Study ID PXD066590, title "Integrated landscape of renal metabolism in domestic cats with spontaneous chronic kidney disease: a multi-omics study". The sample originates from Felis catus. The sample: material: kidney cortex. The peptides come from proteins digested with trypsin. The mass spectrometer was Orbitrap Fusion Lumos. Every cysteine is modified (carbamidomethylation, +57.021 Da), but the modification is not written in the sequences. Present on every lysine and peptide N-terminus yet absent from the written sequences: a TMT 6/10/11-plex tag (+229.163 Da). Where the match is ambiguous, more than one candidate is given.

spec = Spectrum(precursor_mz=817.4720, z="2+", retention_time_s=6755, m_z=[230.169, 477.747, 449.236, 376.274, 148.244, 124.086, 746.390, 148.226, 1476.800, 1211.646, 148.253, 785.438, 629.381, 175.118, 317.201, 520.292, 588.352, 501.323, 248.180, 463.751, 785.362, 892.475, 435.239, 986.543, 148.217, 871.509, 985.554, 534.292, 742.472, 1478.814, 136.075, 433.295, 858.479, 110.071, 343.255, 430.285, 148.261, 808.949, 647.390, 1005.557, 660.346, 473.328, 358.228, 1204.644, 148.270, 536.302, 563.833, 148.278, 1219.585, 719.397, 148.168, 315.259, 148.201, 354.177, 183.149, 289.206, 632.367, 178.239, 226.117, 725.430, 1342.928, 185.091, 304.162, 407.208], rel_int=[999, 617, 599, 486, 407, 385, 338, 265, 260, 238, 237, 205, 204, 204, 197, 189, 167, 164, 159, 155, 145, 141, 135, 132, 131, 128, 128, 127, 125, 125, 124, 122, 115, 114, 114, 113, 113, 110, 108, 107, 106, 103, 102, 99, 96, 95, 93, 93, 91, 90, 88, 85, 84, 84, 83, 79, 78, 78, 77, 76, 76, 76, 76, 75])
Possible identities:
1) SLAQLENLCK, probability 99%
Mods: only the fixed ones
Molecular formula: C65[13C]8H126N16[15N]2O21S
Calculated monoisotopic mass: 1632.9275 Da
Precursor error: +1.2 ppm
Matched intensity: 30%
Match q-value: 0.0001
Protein match: Importin N-terminal domain-containing protein (XPO7, A0ABI7Z9S0)
Observed mass: 1632.929 Da
Order not shown by the fragments: none
Annotation: {"230.169": "whole tag", "289.206": "a(1)", "317.201": "b(1)", "376.274": "y(1)", "430.285": "b(2)", "473.328": "a(3)", "501.323": "b(3)", "536.302": "y(2)", "629.381": "b(4)", "632.367": "y(3)-NH3", "742.472": "b(5)", "808.949": "precursor-NH3++", "871.509": "b(6)", "892.475": "y(5)", "985.554": "b(7)", "1005.557": "y(6)", "1204.644": "y(8)"}